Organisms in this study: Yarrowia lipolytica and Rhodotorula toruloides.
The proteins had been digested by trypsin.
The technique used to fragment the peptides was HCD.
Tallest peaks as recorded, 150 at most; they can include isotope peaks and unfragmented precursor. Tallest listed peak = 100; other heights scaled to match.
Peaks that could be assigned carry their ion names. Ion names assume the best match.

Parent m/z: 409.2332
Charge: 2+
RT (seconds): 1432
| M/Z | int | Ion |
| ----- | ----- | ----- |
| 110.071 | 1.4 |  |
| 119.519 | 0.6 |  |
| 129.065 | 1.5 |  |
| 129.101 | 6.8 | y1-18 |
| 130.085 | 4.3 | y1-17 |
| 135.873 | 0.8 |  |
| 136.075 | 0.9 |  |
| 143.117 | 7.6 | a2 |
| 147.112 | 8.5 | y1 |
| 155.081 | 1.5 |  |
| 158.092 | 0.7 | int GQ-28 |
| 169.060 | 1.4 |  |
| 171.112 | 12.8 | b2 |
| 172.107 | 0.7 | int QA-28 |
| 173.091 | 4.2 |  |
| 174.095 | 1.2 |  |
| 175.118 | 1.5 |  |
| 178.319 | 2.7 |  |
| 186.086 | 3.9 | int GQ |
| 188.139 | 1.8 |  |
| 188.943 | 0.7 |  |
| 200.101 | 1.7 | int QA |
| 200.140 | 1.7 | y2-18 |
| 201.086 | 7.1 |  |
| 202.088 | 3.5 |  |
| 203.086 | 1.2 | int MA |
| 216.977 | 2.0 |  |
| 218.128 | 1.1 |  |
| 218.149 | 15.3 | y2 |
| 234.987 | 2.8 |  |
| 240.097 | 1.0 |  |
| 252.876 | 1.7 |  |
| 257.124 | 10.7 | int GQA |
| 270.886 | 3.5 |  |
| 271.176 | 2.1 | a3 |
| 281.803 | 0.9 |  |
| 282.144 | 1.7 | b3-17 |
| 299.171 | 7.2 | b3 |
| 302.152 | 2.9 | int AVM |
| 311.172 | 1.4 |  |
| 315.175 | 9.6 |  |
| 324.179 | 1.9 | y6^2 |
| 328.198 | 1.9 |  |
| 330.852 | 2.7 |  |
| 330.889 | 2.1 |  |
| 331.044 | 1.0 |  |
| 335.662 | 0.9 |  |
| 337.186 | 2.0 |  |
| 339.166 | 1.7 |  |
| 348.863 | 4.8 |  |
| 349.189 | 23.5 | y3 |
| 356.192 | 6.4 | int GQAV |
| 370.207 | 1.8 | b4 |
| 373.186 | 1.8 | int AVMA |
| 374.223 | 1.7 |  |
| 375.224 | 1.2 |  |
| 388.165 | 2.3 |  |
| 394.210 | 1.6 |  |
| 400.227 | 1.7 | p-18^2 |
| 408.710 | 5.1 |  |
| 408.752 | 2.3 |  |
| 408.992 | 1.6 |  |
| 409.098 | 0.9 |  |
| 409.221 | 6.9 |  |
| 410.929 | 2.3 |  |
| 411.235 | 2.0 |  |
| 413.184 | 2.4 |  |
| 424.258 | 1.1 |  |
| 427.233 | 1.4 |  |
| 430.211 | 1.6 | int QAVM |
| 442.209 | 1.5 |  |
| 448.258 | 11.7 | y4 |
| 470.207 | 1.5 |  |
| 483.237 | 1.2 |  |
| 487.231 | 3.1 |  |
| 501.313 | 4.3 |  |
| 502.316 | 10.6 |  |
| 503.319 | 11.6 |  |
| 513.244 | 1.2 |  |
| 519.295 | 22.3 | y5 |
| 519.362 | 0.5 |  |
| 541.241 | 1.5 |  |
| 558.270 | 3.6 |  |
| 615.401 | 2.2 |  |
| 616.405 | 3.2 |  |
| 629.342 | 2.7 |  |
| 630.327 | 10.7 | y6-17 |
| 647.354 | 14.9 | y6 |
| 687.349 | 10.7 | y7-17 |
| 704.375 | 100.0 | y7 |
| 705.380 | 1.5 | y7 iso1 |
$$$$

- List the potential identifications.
  IGQAVMAK
Conf.: very high

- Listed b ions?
  b2, b3 and b4.

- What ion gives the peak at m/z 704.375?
  The peak at m/z 704.375 is y7: the last 7 residues (GQAVMAK), charge 1+.